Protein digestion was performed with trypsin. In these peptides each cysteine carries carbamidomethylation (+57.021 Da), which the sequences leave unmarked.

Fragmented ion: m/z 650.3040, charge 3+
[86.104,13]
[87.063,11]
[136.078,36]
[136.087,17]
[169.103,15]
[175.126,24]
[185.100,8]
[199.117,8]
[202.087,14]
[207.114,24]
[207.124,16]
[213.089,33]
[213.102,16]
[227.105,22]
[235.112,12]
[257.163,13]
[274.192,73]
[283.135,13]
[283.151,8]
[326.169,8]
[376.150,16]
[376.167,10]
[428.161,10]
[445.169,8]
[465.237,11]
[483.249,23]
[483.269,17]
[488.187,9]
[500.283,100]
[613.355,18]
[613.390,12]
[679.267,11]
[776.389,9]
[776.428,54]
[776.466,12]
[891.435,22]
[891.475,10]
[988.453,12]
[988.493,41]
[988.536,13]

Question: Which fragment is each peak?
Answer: {"y1": 175.13, "y2": 274.19, "y4": 500.28, "y5": 613.36, "y6": 776.43, "y7": 891.48, "y8": 988.49, "b2": 235.11, "b6": 679.27, "y2-17": 257.16, "y4-17": 483.25, "a2": 207.11, "int PD": 213.09, "int EP": 227.11, "int PEV": 326.17, "int PDY": 376.15, "int NSNE": 445.17, "Imm-Y": 136.08}

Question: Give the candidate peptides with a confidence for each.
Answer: AYNSNEPANPDYIPEVR
ID confidence: 0.99

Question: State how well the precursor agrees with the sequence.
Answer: Theoretical m/z 650.3060; mass error -3.1 ppm.

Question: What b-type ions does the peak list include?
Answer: b2 and b6.

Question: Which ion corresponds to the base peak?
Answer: The ion at m/z 500.283 is y4, corresponding to the last 4 residues (PEVR), charge 1+.

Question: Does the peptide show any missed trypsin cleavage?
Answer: Missed cleavages: none.